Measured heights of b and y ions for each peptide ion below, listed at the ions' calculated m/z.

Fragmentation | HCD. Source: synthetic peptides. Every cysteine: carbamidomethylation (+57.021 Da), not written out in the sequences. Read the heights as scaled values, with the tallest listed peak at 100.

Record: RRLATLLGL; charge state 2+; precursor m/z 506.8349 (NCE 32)
[132.102,100] = y1
[189.123,59] = y2
[356.235,51] = b6++
[412.777,52] = b7++
[441.288,33] = b8++
[711.462,28] = b6

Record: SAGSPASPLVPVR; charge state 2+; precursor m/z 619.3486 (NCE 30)
[159.076,27] = b2
[175.119,11] = y1
[216.098,23] = b3
[274.187,1] = y2
[303.130,24] = b4
[340.726,7] = y6++
[371.240,50] = y3
[384.242,8] = y7++
[400.183,4] = b5
[468.287,62] = y9++
[470.309,5] = y4
[471.220,3] = b6
[511.803,6] = y10++
[558.252,4] = b7
[583.393,2] = y5
[680.445,65] = y6
[767.477,33] = y7
[838.515,17] = y8
[867.457,4] = b10
[935.567,100] = y9
[1022.599,3] = y10
[1079.621,10] = y11

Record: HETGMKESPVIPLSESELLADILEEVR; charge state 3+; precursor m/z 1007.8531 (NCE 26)
[175.119,17] = y1
[267.109,19] = b2
[274.187,14] = y2
[368.156,4] = b3
[403.230,13] = y3
[425.178,1] = b4
[450.698,1] = b8++
[499.224,2] = b9++
[532.273,26] = y4
[548.758,20] = b10++
[556.218,6] = b5
[585.840,1] = y10++
[605.300,74] = b11++
[645.357,25] = y5
[653.827,20] = b12++
[684.313,4] = b6
[710.369,25] = b13++
[753.885,12] = b14++
[758.441,18] = y6
[813.356,3] = b7
[818.406,17] = b15++
[861.922,13] = b16++
[873.468,50] = y7
[900.388,9] = b8
[906.983,72] = y16++
[926.443,52] = b17++
[944.505,100] = y8
[963.525,8] = y17++
[982.985,59] = b18++
[1039.527,43] = b19++
[1057.589,58] = y9
[1061.586,4] = y19++
[1075.046,19] = b20++
[1096.509,10] = b10
[1132.559,13] = b21++
[1170.673,30] = y10
[1189.101,8] = b22++
[1209.593,75] = b11
[1245.643,8] = b23++
[1299.715,12] = y11
[1310.165,4] = b24++
[1374.686,4] = b25++
[1378.225,5] = y25++
[1386.747,16] = y12
[1419.730,3] = b13
[1442.747,2] = y26++
[1515.790,7] = y13
[1602.822,11] = y14
[1715.906,3] = y15
[1812.959,20] = y16

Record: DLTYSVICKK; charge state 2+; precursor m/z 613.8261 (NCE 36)
[147.113,9] = y1
[229.118,73] = b2
[275.208,24] = y2
[324.199,1] = y5++
[330.166,32] = b3
[367.715,4] = y6++
[435.238,75] = y3
[449.247,10] = y7++
[493.229,1] = b4
[499.771,9] = y8++
[548.323,52] = y4
[556.313,1] = y9++
[580.261,1] = b5
[647.391,26] = y5
[734.423,100] = y6
[897.486,53] = y7
[998.534,39] = y8

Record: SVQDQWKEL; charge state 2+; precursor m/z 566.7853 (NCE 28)
[132.102,60] = y1
[187.108,77] = b2
[389.239,35] = y3
[473.735,27] = y7++
[575.319,23] = y4
[818.404,54] = y6
[872.426,27] = b7
[946.463,100] = y7

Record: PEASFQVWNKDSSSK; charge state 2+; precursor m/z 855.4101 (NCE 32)
[147.113,9] = y1
[227.103,67] = b2
[234.145,18] = y2
[298.140,54] = b3
[321.177,13] = y3
[385.172,30] = b4
[408.209,42] = y4
[523.236,23] = y5
[532.240,13] = b5
[589.794,2] = y10++
[651.331,25] = y6
[660.299,33] = b6
[663.328,7] = y11++
[695.325,2] = b12++
[706.844,9] = y12++
[742.362,45] = y13++
[759.367,27] = b7
[765.374,44] = y7
[806.884,19] = y14++
[945.446,10] = b8
[951.453,100] = y8
[1050.521,54] = y9
[1059.489,5] = b9
[1178.580,32] = y10
[1187.584,2] = b10
[1302.611,11] = b11
[1325.648,24] = y11
[1412.680,14] = y12
[1483.718,14] = y13

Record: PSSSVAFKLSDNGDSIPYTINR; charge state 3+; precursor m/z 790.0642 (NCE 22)
[185.092,5] = b2
[272.124,2] = b3
[359.156,3] = b4
[382.208,29] = y6++
[402.246,1] = y3
[438.751,2] = y7++
[458.225,5] = b5
[503.294,3] = y4
[529.262,6] = b6
[560.288,2] = b11++
[617.309,2] = b12++
[645.820,2] = b13++
[666.357,2] = y5
[676.330,6] = b7
[703.333,14] = b14++
[726.342,2] = y13++
[746.849,20] = b15++
[763.410,100] = y6
[803.391,22] = b16++
[846.931,3] = y15++
[876.494,4] = y7
[917.509,2] = b9
[920.465,5] = y16++
[955.984,11] = y17++
[963.526,5] = y8
[1005.518,3] = y18++
[1049.034,3] = y19++
[1078.553,3] = y9
[1092.550,7] = y20++
[1135.574,2] = y10
[1136.066,7] = y21++
[1605.776,4] = b16

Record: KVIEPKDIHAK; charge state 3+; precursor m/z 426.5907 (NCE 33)
[147.113,48] = y1
[218.150,32] = y2
[228.171,6] = b2
[234.650,4] = y4++
[292.164,3] = y5++
[341.255,6] = b3
[355.209,38] = y3
[356.211,12] = y6++
[404.737,100] = y7++
[405.740,11] = b7++
[468.293,34] = y4
[470.297,13] = b4
[525.801,12] = y9++
[575.335,26] = y10++
[583.320,76] = y5
[711.415,36] = y6
[808.468,72] = y7
[810.472,8] = b7
[937.510,16] = y8

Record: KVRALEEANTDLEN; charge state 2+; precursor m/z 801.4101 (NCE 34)
[133.061,22] = y1
[262.103,12] = y2
[384.272,5] = b3
[449.261,8] = b8++
[506.283,22] = b9++
[556.807,11] = b10++
[568.393,10] = b5
[614.320,100] = b11++
[670.862,13] = b12++
[697.436,24] = b6
[735.383,8] = b13++
[826.478,33] = b7
[897.515,29] = b8
[1011.558,25] = b9
[1112.606,5] = b10
[1227.633,67] = b11

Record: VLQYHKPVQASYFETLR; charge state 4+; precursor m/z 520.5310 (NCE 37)
[175.119,54] = y1
[195.129,3] = y3++
[213.160,23] = b2
[288.203,23] = y2
[321.174,1] = b5++
[333.184,3] = y5++
[341.218,15] = b3
[389.251,93] = y3
[414.716,1] = y6++
[417.900,1] = b11+++
[493.751,1] = y8++
[504.282,4] = b4
[518.293,100] = y4
[547.311,3] = b9++
[580.302,1] = y14+++
[582.830,2] = b10++
[626.346,4] = b11++
[641.341,8] = b5
[665.362,38] = y5
[707.878,1] = b12++
[769.436,6] = b6
[781.412,1] = b13++
[788.418,1] = y13++
[828.425,7] = y6
[866.488,2] = b7
[896.457,1] = b15++
[915.457,3] = y7
[965.557,2] = b8
[986.494,2] = y8
[1093.615,1] = b9
[1114.553,1] = y9
[1164.652,1] = b10
[1251.684,1] = b11
[1310.674,1] = y11